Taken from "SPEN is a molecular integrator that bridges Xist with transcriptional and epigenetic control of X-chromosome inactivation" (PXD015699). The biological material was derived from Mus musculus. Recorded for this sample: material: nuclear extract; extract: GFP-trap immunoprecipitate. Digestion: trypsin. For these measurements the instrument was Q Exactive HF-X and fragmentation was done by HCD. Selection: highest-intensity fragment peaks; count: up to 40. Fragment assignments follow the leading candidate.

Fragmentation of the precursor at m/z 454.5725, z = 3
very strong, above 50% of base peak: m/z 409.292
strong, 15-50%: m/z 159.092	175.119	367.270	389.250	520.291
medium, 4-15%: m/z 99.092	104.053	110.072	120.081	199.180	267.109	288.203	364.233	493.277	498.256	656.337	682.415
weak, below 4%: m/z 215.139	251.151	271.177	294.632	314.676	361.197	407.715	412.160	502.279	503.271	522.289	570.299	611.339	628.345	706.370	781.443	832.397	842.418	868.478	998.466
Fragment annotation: 175.119: y1 +R, 288.203: y2 +L, 389.250: y3 +T, 520.291: y4 +M, 706.370: y5 +W, 998.466: y7 +EY, 364.233: b3 +LLH, 493.277: b4 +E, 656.337: b5 +Y, 842.418: b6 +W, 271.177: y2-NH3, 502.279: y4-H2O, 199.180: a2, 628.345: a5, 215.139: int TL, 251.151: int LH, 267.109: int HE, 104.053: immonium M, 110.072: immonium H, 159.092: immonium W
Likeliest peptide: LLHEYWMTLR
Match confidence: confident
Other candidates: none found
PTMs: none; Mass error: -0.4 ppm; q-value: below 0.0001; Organism: Mus musculus; Precursor neutral mass: 1360.696 Da
Probable second peptide in the scan: LGRVQEFDSGLLHWR, charge 4, m/z 453.99; its peaks: 361.197: y2, 498.256: y3, 611.339: y4, 781.443: y6, 868.478: y7